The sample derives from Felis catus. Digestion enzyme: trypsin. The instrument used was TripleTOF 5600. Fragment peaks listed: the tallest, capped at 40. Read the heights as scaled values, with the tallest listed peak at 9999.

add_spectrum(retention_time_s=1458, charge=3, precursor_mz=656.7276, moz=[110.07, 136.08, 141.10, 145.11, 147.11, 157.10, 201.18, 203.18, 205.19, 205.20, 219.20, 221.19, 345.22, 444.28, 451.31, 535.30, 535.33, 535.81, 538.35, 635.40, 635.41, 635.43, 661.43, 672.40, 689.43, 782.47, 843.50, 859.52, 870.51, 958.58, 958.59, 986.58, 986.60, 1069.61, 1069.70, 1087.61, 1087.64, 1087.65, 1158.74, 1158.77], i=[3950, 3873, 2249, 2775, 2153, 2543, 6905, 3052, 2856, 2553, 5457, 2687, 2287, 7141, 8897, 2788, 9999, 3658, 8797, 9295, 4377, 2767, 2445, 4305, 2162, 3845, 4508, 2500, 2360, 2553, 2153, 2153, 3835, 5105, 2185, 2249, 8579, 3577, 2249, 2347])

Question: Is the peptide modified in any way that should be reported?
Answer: Yes, modified as follows: an iTRAQ 8-plex tag on the N-terminus and an iTRAQ 8-plex tag on K12.

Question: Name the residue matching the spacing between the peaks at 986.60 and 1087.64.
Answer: That is a gap of 101.04, so it matches threonine (T) (residue mass 101.05).

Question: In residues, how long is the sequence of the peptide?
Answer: Number of residues: 12.

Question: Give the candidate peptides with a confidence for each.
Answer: (itraq8)-RVEPTVTVFPSK(itraq8)
Estimated probability: 0.99

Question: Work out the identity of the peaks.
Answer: 451.31 is y1, 538.35 is y2, 635.40 is y3, 782.47 is y4, 689.43 is b3, 345.22 is b3 2+, 986.60 is b6, 1087.64 is b7, 672.40 is b3-NH3, 870.51 is b5-NH3, 1069.61 is b7-H2O, 535.33 is b7-H2O 2+, 535.81 is b7-NH3 2+, 661.43 is a3, 958.59 is a6

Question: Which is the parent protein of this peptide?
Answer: Ig-like domain-containing protein (HLA-DRB1, A0ABI7Z8C4), residues 123 to 134 (shared; other genes: 3).